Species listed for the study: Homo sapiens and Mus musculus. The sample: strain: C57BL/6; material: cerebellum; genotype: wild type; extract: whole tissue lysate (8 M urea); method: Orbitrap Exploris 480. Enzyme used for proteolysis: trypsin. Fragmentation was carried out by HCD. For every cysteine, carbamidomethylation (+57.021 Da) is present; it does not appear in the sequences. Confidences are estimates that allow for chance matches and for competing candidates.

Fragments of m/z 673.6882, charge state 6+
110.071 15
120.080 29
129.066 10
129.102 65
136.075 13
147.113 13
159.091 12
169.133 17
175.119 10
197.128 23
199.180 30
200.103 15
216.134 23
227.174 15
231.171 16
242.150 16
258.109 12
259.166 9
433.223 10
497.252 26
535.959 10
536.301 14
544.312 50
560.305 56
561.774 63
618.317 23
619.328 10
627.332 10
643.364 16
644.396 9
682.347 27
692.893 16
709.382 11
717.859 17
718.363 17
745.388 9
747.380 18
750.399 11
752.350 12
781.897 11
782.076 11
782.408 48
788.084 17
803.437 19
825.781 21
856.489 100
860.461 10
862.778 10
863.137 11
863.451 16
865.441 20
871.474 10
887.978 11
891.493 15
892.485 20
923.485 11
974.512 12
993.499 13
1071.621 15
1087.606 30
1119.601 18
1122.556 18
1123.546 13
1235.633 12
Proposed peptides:
1. KLHDEEIQELQAQIQEQHVQIDVDVSKPDLTAALR (99%)
Modifications: none; Molecular formula: C174H286N50O60; Bonds covered: 17 of 34; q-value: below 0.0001; Neutral mass: 4036.086 Da; Order not shown by the fragments: K1-E6, E16-I21, D24-V25, S26-K27, P28-D29, L30-L34
Fragment matches: y8 = 856.489, b9++ = 561.774, b11++ = 682.347, b8++ = 497.252, b10++ = 618.317, y22+++ = 825.781, b7 = 865.441, b9 = 1122.556, b12++ isotope = 718.363, b12++ = 717.859, y21+++ = 788.084, y12++ = 643.364, y13++ = 692.893, y10 = 1071.621, immonium H = 110.071, y10++ = 536.301, b8 = 993.499, b6 = 752.350, b10 = 1235.633, b13++ = 781.897, y14++ = 750.399, y1 = 175.119, b7++ = 433.223, y6 = 644.396, y20+++ = 745.388